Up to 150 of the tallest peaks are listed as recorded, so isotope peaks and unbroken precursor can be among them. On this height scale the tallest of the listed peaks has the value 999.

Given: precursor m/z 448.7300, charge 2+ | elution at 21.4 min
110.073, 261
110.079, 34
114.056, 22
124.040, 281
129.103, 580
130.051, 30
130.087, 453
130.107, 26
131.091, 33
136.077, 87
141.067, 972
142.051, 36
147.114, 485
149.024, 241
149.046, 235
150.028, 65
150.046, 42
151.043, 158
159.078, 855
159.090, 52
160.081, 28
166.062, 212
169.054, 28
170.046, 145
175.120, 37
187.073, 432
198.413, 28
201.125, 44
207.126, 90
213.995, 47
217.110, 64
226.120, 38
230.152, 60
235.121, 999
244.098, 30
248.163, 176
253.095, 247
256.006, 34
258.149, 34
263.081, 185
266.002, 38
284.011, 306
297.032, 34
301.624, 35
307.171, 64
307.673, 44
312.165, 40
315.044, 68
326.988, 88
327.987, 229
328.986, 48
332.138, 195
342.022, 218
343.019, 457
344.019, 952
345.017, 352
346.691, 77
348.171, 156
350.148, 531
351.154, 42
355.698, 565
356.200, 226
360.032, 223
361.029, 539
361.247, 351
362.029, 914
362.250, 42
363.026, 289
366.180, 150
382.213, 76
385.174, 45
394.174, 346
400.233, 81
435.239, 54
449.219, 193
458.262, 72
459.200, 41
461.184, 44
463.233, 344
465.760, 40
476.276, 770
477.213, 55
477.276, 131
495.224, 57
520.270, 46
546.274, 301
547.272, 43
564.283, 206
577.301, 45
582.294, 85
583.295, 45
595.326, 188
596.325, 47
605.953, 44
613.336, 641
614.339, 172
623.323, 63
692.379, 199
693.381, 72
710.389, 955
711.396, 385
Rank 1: GEPHDLTK
Certainty: 99%
Modified residues: none | Intensity explained: 46%
Annotated peaks: 110.073 [H immonium], 129.103 [y1-H2O], 130.087 [y1-NH3], 130.107 [y1-H2O M+1], 131.091 [y1-NH3 M+1], 147.114 [y1], 159.078 [a2], 160.081 [a2 M+1], 187.073 [b2], 230.152 [y2-H2O], 248.163 [y2], 307.171 [y5++], 307.673 [y5++ M+1], 346.691 [y6-H2O++], 350.148 [int(PHD)], 351.154 [int(PHD) M+1], 355.698 [y6++], 356.200 [y6++ M+1], 361.247 [y3], 362.250 [y3 M+1], 366.180 [int(HDL)], 458.262 [y4-H2O], 463.233 [int(PHDL)], 476.276 [y4], 477.276 [y4 M+1], 564.283 [int(PHDLT)], 595.326 [y5-H2O], 596.325 [y5-H2O M+1], 613.336 [y5], 614.339 [y5 M+1], 692.379 [y6-H2O], 693.381 [y6-H2O M+1], 710.389 [y6], 711.396 [y6 M+1]

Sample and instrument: Material from Homo sapiens was analysed. Method used for fragmentation: HCD.